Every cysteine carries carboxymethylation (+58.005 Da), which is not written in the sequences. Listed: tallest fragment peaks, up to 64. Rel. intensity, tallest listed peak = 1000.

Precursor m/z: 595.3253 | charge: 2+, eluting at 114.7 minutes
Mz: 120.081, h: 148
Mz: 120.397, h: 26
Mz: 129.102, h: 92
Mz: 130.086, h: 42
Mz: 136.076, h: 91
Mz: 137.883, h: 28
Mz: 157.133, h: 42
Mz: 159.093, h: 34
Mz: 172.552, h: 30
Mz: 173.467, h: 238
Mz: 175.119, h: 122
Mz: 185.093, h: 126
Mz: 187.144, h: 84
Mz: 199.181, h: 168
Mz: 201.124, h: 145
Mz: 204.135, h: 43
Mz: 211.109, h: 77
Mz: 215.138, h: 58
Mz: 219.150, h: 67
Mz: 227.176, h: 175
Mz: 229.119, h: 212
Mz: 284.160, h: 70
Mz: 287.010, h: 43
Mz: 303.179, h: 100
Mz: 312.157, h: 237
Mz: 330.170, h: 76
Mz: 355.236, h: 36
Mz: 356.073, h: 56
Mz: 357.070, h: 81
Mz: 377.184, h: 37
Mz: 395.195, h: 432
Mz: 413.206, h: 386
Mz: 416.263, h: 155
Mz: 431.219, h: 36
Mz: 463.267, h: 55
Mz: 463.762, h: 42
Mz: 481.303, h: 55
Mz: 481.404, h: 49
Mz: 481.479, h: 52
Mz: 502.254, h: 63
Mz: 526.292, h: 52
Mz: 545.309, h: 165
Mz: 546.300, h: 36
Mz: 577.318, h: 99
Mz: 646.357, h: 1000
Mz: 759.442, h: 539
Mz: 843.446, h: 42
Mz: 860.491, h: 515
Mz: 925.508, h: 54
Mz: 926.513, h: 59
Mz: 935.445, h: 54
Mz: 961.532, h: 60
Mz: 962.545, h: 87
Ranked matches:
#1 (+27.99)-SLTTITELQR, 85%
Mods: formylation on the N-terminus
Formula: C50H88N14O19
Theoretical neutral mass: 1188.6350 Da
Precursor mass error: +0.9 ppm
Matched intensity: 57%
Cleavages seen: 8 of 9
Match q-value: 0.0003
Annotation: 646.357 = y5, 759.442 = y6, 860.491 = y7, 413.206 = b4-H2O, 312.157 = b3-H2O, 229.119 = b2, 545.309 = y4, 416.263 = y3, 201.124 = a2, 175.119 = y1, 303.179 = y2, 211.109 = b2-H2O, 330.170 = b3, 961.532 = y8, 526.292 = b5-H2O, 843.446 = y7-NH3, 431.219 = b4

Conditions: Material from Homo sapiens was analysed. Sample details: material: immortalized podocytes, streptavidin pulldown; treatment: BioID bait Rac1; genotype: wild type. Proteins were digested with trypsin. The spectra were recorded on Orbitrap Fusion.